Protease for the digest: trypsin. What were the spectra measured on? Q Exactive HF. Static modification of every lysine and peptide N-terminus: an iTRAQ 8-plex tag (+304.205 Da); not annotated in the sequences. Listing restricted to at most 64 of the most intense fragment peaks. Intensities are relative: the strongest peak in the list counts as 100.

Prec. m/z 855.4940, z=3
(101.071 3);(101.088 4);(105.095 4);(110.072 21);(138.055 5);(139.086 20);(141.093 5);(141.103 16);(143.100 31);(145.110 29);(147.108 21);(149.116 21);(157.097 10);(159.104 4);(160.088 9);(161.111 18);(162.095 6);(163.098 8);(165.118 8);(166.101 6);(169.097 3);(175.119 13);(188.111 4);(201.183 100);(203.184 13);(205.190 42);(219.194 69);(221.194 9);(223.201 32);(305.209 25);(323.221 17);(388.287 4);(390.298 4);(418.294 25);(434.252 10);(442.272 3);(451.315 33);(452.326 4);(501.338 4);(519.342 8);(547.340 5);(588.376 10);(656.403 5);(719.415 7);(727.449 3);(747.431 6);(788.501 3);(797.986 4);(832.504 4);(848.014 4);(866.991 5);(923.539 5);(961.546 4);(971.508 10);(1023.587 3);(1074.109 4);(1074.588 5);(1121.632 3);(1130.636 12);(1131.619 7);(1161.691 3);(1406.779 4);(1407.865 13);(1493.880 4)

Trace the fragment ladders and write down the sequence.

For precursor m/z 855.4940 and charge 3+: neutral mass 2563.460 Da.

In the y series, reading runs from the C-terminus and begins at water plus a proton (19.018):
y1 451.315: +432.297 = K(+304.21)
y2 588.376: +137.061 = H
y3 719.415: +131.039 = M
y4 832.504: +113.089 = L/I
y5 961.546: +129.042 = E
End of the y ladder to MH+: 1602.92 = a gap, not read here

b-ion series, N-terminus onward, starting at 1.007 (a proton):
b1 418.294: +417.287 = L/I with the terminal +304.21
b2 519.342: +101.048 = T
b3 656.403: +137.061 = H
b4 727.449: +71.046 = A
b6 971.508: +244.059 = a gap, perhaps D + E

From b 971.508, y 961.546 and the neutral mass: 632.42 = a gap, not read here

Together the steps give LTHA(244.059 Da)(632.42 Da)ELMHK, with each open stretch written as its mass. Each L may be isoleucine.

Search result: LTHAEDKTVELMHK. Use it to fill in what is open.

- ED: calculated 244.070, observed 244.059
- K[iTRAQ8plex]TV: calculated 632.416, observed 632.42
The whole peptide comes to 2563.456 Da, against 2563.460 measured.

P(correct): 99%
Annotated peaks: H immonium at 110.07; a1 at 390.30; b1 at 418.29; y1 at 451.32; b2-H2O at 501.34; b2 at 519.34; y2 at 588.38; b3 at 656.40; y3 at 719.42; b4 at 727.45; y4 at 832.50; b10^2+ at 866.99; b11^2+ at 923.54; y5 at 961.55; b6 at 971.51; y12^2+ at 1023.59; y13^2+ at 1074.11